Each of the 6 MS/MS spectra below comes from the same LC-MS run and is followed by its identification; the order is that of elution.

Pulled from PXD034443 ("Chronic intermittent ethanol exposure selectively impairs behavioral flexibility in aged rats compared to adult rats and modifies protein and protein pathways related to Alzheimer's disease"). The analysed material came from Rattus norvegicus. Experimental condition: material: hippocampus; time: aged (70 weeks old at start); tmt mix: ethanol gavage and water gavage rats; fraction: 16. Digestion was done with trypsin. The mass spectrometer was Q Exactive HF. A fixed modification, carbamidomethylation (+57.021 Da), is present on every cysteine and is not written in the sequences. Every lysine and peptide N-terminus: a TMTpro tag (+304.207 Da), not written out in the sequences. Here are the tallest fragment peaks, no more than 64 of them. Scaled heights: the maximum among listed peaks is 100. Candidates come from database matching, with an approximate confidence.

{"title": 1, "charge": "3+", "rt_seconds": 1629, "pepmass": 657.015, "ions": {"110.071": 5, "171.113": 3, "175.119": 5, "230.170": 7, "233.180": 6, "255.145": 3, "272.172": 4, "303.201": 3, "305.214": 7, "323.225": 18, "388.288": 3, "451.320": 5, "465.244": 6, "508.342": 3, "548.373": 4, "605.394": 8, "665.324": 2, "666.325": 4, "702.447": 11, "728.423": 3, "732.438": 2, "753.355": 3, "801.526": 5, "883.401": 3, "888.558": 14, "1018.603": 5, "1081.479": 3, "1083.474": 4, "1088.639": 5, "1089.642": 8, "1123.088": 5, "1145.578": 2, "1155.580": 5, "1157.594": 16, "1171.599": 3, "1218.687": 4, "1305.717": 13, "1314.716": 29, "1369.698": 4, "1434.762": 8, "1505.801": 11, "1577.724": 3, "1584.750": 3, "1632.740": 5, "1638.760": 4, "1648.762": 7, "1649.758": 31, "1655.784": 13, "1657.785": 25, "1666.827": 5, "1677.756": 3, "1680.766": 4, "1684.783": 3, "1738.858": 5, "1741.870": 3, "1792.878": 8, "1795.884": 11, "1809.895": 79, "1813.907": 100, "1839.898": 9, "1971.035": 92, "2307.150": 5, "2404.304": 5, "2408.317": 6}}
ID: CAESEAESPKPR - 90%
Mods: only the fixed ones; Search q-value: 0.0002; Source protein: Type II inositol 1,4,5-trisphosphate 5-phosphatase (Inpp5b, D4A2N2); Residues the ladder does not order: A2-E3, S4-E5, A6-E7, P9-K10
Marked peaks: 175.12 = y1, 255.15 = y2-NH3, 272.17 = y2, 305.21 = whole tag, 465.24 = b1, 665.32 = b3, 801.53 = y4, 888.56 = y5, 1081.48 = b7, 1088.64 = y7

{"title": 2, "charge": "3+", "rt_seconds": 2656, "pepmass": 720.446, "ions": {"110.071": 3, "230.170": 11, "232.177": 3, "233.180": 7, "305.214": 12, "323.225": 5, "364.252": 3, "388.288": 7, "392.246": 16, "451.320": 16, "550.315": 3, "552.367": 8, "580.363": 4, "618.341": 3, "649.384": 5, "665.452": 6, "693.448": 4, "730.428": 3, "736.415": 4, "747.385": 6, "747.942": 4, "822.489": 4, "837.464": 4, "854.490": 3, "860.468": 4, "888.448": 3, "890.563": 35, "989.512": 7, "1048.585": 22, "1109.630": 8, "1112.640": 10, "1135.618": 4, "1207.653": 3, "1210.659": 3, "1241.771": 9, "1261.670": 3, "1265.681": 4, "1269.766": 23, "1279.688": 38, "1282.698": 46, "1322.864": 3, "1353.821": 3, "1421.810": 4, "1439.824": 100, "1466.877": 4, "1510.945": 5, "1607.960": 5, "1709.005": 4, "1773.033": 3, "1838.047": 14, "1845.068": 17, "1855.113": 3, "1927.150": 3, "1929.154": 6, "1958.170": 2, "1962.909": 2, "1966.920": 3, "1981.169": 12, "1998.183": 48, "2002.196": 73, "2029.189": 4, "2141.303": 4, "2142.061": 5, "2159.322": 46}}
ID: GTSVSTKPQLTK - 99%
Mods: only the fixed ones; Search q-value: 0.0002; Source protein: Replication factor C subunit 4 (Rfc4, F7FPS8); Residues the ladder does not order: G1-S3, P8-Q9
Marked peaks: 305.21 = whole tag, 451.32 = y1, 550.32 = b3, 552.37 = y2, 649.38 = b4, 665.45 = y3, 736.42 = b5, 747.94 = b9 2+, 837.46 = b6, 890.56 = y5, 1241.77 = a7, 1269.77 = b7, 1322.86 = y6, 1510.95 = y8, 1607.96 = b10, 1709.01 = b11, 2159.32 = precursor
Probably mixed in: SPEELEK (2+), giving 580.36 = y2, 618.34 = b3, 693.45 = y3, 747.39 = b4, 822.49 = y4, 860.47 = b5, 989.51 = b6, 1048.59 = y6

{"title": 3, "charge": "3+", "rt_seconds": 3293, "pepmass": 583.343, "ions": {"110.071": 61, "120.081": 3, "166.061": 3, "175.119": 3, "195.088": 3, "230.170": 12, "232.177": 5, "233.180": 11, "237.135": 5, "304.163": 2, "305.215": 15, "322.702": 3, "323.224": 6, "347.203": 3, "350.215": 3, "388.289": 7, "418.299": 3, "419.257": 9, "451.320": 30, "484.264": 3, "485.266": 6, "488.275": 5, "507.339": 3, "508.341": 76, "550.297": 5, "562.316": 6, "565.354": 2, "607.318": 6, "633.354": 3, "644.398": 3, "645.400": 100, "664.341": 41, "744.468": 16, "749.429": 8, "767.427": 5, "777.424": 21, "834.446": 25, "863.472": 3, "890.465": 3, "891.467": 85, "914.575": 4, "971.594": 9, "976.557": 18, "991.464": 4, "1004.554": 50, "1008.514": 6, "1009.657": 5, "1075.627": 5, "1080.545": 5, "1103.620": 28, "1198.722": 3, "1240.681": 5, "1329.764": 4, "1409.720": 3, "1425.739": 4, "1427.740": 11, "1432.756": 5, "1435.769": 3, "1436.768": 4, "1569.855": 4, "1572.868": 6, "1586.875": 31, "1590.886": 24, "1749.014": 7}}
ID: NMGGLGGLVHGK - 99%
Mods: only the fixed ones; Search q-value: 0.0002; Source protein: ubiquitinyl hydrolase 1 (Otud7a, A0ABK0LYK0); Residues the ladder does not order: none
Marked peaks: 110.07 = imm(H), 195.09 = int(HG), 237.14 = int(VH), 305.22 = whole tag, 419.26 = b1, 451.32 = y1, 508.34 = y2, 550.30 = b2, 607.32 = b3, 645.40 = y3, 664.34 = b4, 744.47 = y4, 749.43 = a5, 777.42 = b5, 834.45 = b6, 863.47 = a7, 891.47 = b7, 914.58 = y6, 971.59 = y7, 976.56 = a8, 1004.55 = b8, 1075.63 = a9, 1103.62 = b9, 1198.72 = y10, 1240.68 = b10, 1329.76 = y11

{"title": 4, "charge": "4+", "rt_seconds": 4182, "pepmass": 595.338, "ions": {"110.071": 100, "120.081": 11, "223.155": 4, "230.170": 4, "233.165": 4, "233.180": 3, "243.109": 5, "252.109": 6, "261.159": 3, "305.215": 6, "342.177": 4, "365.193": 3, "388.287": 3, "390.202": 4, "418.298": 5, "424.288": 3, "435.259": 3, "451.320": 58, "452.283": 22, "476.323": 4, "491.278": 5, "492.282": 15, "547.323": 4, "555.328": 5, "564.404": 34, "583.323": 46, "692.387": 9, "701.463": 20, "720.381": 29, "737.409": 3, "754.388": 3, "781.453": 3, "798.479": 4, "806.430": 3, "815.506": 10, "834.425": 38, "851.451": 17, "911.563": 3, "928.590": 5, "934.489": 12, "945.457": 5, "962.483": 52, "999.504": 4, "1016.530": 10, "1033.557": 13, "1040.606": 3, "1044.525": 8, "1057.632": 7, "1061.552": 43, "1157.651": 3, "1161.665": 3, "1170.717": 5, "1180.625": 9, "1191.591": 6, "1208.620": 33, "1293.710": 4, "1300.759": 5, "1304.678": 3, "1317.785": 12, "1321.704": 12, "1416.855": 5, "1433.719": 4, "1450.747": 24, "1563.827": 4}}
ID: FMHNQVFIELNHIK - 99%
Mods: only the fixed ones; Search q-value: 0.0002; Source protein: MAP kinase-activating death domain protein (Madd, O08873); Residues the ladder does not order: none
Marked peaks: 110.07 = imm(H), 120.08 = imm(F), 233.17 = int(FI-CO), 243.11 = int(NQ), 252.11 = int(HN), 261.16 = int(FI), 305.22 = whole tag, 342.18 = int(NQV), 365.19 = int(LNH), 390.20 = int(FIE), 424.29 = a1, 451.32 = y1, 452.28 = b1, 555.33 = a2, 564.40 = y2, 583.32 = b2, 692.39 = a3, 701.46 = y3, 720.38 = b3, 798.48 = y4-NH3, 806.43 = a4, 815.51 = y4, 834.43 = b4, 911.56 = y5-NH3, 928.59 = y5, 934.49 = a5, 945.46 = b5-NH3, 962.48 = b5, 1033.56 = a6, 1040.61 = y6-NH3, 1044.53 = b6-NH3, 1057.63 = y6, 1061.55 = b6, 1170.72 = y7, 1180.63 = a7, 1191.59 = b7-NH3, 1208.62 = b7, 1293.71 = a8, 1300.76 = y8-NH3, 1304.68 = b8-NH3, 1317.79 = y8, 1321.70 = b8, 1416.86 = y9, 1433.72 = b9-NH3, 1450.75 = b9, 1563.83 = b10

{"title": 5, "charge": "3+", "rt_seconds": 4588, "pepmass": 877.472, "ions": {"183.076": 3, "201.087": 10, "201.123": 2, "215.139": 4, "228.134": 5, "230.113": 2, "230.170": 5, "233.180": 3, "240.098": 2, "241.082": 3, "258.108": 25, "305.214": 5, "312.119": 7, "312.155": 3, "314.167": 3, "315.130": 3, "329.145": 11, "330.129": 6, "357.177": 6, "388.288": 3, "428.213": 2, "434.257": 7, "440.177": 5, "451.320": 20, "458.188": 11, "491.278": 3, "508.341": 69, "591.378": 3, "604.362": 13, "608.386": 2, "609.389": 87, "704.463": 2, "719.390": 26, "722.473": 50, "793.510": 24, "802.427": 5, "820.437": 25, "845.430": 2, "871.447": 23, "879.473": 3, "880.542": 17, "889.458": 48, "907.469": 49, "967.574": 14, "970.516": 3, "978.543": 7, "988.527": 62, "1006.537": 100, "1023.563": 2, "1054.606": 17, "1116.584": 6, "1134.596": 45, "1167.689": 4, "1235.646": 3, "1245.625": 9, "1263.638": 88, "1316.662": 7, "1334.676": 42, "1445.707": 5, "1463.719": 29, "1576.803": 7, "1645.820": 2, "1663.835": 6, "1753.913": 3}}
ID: EGLDTSVQEAELSSSAITGK - 99%
Mods: only the fixed ones; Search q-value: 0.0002; Residues the ladder does not order: none
Marked peaks: 183.08 = int(EA-H2O), 201.09 = int(EA), 201.12 = int(LS), 215.14 = int(IT), 228.13 = int(VQ), 230.11 = int(QE-CO), 240.10 = int(QE-H2O), 258.11 = int(QE), 305.21 = whole tag, 312.12 = int(EAE-H2O), 329.15 = int(QEA), 330.13 = int(EAE), 357.18 = int(VQE), 428.21 = int(VQEA), 434.26 = b1, 451.32 = y1, 458.19 = int(QEAE), 491.28 = b2, 508.34 = y2, 591.38 = y3-H2O, 604.36 = b3, 609.39 = y3, 704.46 = y4-H2O, 719.39 = b4, 722.47 = y4, 793.51 = y5, 802.43 = b5-H2O, 820.44 = b5, 879.47 = a6, 880.54 = y6, 889.46 = b6-H2O, 907.47 = b6, 967.57 = y7, 978.54 = a7, 988.53 = b7-H2O, 1006.54 = b7, 1054.61 = y8, 1116.58 = b8-H2O, 1134.60 = b8, 1167.69 = y9, 1235.65 = a9, 1245.63 = b9-H2O, 1263.64 = b9, 1316.66 = b10-H2O, 1334.68 = b10, 1445.71 = b11-H2O, 1463.72 = b11, 1576.80 = b12, 1645.82 = b13-H2O, 1663.84 = b13

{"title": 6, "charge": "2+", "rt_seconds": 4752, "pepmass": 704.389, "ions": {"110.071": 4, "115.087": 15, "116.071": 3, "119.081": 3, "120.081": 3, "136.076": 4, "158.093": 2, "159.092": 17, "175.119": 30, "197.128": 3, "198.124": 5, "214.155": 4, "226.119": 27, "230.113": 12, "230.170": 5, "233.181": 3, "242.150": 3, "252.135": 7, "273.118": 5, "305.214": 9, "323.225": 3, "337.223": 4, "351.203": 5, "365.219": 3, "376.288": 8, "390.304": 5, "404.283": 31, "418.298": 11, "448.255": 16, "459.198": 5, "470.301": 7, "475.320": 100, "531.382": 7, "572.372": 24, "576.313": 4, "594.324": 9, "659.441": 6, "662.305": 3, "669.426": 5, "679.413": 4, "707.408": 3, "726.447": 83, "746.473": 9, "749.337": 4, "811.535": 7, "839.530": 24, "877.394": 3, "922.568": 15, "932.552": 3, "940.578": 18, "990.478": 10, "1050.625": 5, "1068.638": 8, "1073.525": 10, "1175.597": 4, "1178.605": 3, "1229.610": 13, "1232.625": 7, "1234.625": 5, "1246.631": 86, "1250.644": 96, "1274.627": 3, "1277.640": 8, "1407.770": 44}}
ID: IIQSWWDR - 90%
Mods: only the fixed ones; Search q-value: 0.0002; Source protein: Bcl2-associated agonist of cell death (Bad, O35147); Residues the ladder does not order: W6-D7
Marked peaks: 158.09 = y1-NH3, 159.09 = imm(W), 175.12 = y1, 273.12 = y2-NH3, 305.21 = whole tag, 390.30 = a1, 418.30 = b1, 459.20 = y3-NH3, 531.38 = b2, 659.44 = b3, 662.31 = y4, 746.47 = b4, 749.34 = y5, 877.39 = y6, 932.55 = b5, 990.48 = y7, 1407.77 = precursor